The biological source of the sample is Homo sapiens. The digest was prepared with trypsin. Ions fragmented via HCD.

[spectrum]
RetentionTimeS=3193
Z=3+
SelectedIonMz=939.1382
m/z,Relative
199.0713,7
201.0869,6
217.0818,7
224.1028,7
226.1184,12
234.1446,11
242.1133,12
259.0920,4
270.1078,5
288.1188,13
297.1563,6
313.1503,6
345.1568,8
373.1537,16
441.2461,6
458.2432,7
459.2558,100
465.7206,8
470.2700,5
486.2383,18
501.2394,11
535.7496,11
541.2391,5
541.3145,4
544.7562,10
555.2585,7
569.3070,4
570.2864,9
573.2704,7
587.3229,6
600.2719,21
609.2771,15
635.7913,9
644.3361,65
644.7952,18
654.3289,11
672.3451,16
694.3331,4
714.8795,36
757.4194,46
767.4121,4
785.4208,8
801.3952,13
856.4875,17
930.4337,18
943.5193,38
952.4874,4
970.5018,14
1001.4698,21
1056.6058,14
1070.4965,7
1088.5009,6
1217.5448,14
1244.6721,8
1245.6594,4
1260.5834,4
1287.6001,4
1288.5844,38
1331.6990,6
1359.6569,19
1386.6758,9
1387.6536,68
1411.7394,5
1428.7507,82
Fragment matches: 199.0713 = int SE-H2O | 201.0869 = int AE | 217.0818 = int SE | 224.1028 = int PSG-H2O | 226.1184 = int QP | 234.1446 = y2 | 242.1133 = int PSG | 259.0920 = int Q[+0.9840]E | 270.1078 = int EAS-H2O | 288.1188 = int EAS | 313.1503 = int PQS | 373.1537 = int PSGM | 441.2461 = y4-H2O | 459.2558 = y4 | 465.7206 = b8²⁺ | 470.2700 = b4 | 486.2383 = int PSGML | 501.2394 = b9²⁺ | 535.7496 = b10-H2O²⁺ | 541.3145 = b5 | 544.7562 = b10²⁺ | 569.3070 = y5-H2O | 570.2864 = y5-NH3 | 573.2704 = int PSGMLS | 600.2719 = b11-H2O²⁺ | 609.2771 = b11²⁺ | 635.7913 = b12-H2O²⁺ | 644.3361 = y6 | 644.7952 = b12²⁺ | 672.3451 = b6 | 694.3331 = b13²⁺ | 714.8795 = y14²⁺ | 757.4194 = y7 | 801.3952 = b7 | 856.4875 = y8 | 930.4337 = b8 | 943.5193 = y9 | 1001.4698 = b9 | 1056.6058 = y10 | 1070.4965 = b10-H2O | 1088.5009 = b10 | 1217.5448 = b11 | 1244.6721 = y12 | 1260.5834 = a12 | 1288.5844 = b12 | 1331.6990 = y13 | 1359.6569 = a13 | 1387.6536 = b13 | 1428.7507 = y14
Best candidate: IRAEAMQ[+0.9840]EASEAVPSGMLSVLGQPQSK
Estimated probability: 99%
PTMs: deamidation on Q7
Matched intensity: 90%
Cleavages seen: 19 of 26
Protein: Malonyl-CoA-acyl carrier protein transacylase, mitochondrial (MCAT, Q8IVS2)
Organism: Homo sapiens
Residues whose order the peaks leave open: I1-E4, G16-M17, G22-Q23, P24-Q25, S26-K27